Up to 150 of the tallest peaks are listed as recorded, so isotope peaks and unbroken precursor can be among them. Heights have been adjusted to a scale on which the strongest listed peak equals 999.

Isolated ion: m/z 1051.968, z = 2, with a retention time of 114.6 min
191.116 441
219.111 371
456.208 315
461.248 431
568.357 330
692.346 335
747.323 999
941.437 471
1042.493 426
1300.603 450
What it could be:
1) AFEPTQEEETYSMVTANR	highly likely, 90%
PTMs: none
Matched intensity: 64%
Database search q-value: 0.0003
Measured neutral mass: 2101.921 Da
Residues the ladder does not order: A1-F2, E3-E7, Y11-V14, T15-R18
Explained peaks:
191.116	a2
219.111	b2
456.208	internal-EPTQ
461.248	y4
941.437	y8
1042.493	y9
1300.603	y11

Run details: Proteins were subjected to digestion with trypsin. Acquired on Q Exactive.